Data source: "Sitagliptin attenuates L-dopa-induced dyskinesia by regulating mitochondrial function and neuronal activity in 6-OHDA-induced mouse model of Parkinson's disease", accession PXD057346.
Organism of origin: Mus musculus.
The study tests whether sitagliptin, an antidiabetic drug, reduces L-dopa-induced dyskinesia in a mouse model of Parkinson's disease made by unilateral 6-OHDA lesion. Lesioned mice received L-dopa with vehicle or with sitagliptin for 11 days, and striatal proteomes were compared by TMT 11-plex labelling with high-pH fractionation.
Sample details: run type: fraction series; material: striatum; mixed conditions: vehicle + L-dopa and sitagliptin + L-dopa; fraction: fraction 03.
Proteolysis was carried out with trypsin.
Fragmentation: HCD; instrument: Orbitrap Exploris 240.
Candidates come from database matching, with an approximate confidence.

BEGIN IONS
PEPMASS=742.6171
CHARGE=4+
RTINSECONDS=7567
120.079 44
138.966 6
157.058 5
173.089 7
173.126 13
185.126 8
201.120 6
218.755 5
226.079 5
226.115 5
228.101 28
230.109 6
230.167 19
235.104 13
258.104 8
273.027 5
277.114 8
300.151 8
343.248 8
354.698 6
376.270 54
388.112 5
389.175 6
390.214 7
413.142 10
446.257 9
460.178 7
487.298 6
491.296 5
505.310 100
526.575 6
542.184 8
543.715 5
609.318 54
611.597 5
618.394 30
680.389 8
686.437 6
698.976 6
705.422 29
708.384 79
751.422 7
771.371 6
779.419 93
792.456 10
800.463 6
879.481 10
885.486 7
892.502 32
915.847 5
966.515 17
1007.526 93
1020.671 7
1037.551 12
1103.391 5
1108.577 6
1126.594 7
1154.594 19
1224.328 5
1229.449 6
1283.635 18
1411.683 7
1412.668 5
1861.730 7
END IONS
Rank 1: (+229.16)-LCYVALDFEQEM(+15.99)ATAASSSSLEK(+229.16), secure
Modified residues: a TMT 6/10/11-plex tag on the N-terminus, oxidation on M12 and a TMT 6/10/11-plex tag on K23
Chemical formula: C123[13C]8H209N27[15N]2O44S2
Precursor mass error: -8.9 ppm
Explained intensity: 80%
Matched peaks:
- 505.31: y2
- 1007.53: b7
- 779.42: b5
- 708.38: b4
- 376.27: y1
- 609.32: b3
- 120.08: imm(F)
- 892.50: b6
- 618.39: y3
- 705.42: y4
- 230.17: intact tag
- 1154.59: b8
- 1283.64: b9
- 966.52: y7
- 173.13: internal-SL-28
- 1037.55: y8
- 792.46: y5
- 879.48: y6
- 446.26: b2
- 680.39: a4
- 185.13: internal-AL
- 258.10: internal-EQ
- 300.15: internal-ALD
- 277.11: internal-FE
- 343.25: b1
- 1126.59: a8
- 173.09: internal-AT
- 751.42: a5
- 1411.68: b10
- 1108.58: y9
- 201.12: internal-SL
- 230.11: internal-AAS
- 487.30: y2-18